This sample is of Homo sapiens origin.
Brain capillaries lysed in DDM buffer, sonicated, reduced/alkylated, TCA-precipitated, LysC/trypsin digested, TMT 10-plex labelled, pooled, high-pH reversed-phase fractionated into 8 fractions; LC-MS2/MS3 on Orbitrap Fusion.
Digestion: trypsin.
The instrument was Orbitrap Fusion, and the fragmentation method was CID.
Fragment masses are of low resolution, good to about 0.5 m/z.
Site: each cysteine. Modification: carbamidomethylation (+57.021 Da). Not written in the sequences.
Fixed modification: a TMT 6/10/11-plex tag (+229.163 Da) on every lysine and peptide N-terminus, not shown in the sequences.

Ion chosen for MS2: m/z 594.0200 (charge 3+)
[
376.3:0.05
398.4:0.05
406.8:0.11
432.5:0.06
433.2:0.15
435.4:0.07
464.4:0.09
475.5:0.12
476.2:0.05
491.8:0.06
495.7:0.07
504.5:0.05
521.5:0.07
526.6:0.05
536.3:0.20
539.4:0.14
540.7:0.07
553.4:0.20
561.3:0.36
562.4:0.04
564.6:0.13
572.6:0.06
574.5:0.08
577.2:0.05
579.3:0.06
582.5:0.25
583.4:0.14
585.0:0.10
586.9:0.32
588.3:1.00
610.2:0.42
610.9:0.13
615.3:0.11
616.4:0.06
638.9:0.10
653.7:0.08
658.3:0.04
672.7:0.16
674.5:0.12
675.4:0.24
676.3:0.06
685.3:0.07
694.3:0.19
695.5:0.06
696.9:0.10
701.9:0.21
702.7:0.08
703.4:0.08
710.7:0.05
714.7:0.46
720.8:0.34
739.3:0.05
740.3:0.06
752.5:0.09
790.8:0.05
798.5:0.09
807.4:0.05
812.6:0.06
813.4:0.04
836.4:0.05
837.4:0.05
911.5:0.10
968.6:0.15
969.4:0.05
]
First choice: GEVLGLLGHNGAGK
Confidence: likely
Not ruled out: GEVIGLLGHNGAGK (unlikely)
The I/L forms fit the peaks equally well.
Assignments (best match): 376.3: y(1), 406.8: y(6)²⁺, 433.2: y(2), 435.4: y(7)²⁺, 491.8: y(8)²⁺, 553.4: b(9)²⁺, 561.3: y(4), 562.4: y(4) isotope, 588.3: precursor-H2O³⁺, 610.2: b(10)²⁺, 638.9: b(11)²⁺, 658.3: y(5)-NH3, 674.5: b(12)²⁺, 675.4: y(5), 676.3: y(5) isotope, 685.3: b(5), 703.4: b(13)²⁺, 798.5: b(6), 911.5: b(7), 968.6: b(8), 969.4: b(8) isotope